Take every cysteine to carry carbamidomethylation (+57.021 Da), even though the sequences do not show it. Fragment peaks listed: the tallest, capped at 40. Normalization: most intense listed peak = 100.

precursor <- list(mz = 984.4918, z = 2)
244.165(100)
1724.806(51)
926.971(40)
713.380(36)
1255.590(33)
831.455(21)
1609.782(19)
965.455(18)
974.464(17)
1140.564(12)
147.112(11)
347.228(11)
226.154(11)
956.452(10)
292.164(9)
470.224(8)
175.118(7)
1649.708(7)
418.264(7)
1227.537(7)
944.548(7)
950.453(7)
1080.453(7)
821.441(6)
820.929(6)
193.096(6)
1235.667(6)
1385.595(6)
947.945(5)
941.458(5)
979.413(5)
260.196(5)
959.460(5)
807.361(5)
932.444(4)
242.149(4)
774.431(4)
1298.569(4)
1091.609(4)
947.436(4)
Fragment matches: 147.112: y1; 226.154: y2-H2O; 244.165: y2; 470.224: int PSGLD; 713.380: y7; 820.929: y15++; 926.971: y17++; 1140.564: b10; 1255.590: b11; 1609.782: b15; 1724.806: b16
Candidate sequences:
  DPDAVELRPFDPSGLDPK (prob. 90%)
Elemental formula: C87H134N22O30
Monoisotopic mass: 1966.9636 Da
Precursor mass error: +2.8 ppm
Share of listed intensity explained: 60%
Bond coverage: 7 of 17
Observed mass: 1966.969 Da

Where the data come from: Experimental condition: organism: Synechococcus; treatment: cyanophage infection. Proteins were subjected to digestion with trypsin. Instrument: Q Exactive (fragmentation by HCD).